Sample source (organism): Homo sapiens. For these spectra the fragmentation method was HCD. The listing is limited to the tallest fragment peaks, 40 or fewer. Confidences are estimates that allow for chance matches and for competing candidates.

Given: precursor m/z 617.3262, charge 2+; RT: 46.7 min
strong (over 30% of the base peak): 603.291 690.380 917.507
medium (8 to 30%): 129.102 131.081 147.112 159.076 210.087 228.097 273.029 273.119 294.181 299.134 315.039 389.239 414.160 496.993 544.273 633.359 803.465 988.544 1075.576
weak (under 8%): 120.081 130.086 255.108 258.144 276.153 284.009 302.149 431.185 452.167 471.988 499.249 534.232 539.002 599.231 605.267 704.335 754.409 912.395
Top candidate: ASSANIGPFLEK
Confidence: 99%
Mods: none; Molecular formula: C55H88N14O18; Backbone bonds with an ion: 9 of 11; From protein: Nuclear receptor coactivator 4 (NCOA4, Q13772)
Fragment ions:
| m/z | ion |
|---|---|
| 120.081 | imm F |
| 129.102 | y1-H2O+ |
| 130.086 | y1-NH3+ |
| 131.081 | a2+ |
| 147.112 | y1+ |
| 159.076 | b2+ |
| 228.097 | b3-H2O+ |
| 255.108 | int(SAN-H2O) |
| 258.144 | y2-H2O+ |
| 273.119 | int(SAN) |
| 276.153 | y2+ |
| 299.134 | b4-H2O+ |
| 302.149 | int(GPF) |
| 389.239 | y3+ |
| 414.160 | b5-NH3+ |
| 431.185 | b5+ |
| 544.273 | b6+ |
| 633.359 | y5+ |
| 690.380 | y6+ |
| 803.465 | y7+ |
| 917.507 | y8+ |
| 988.544 | y9+ |
| 1075.576 | y10+ |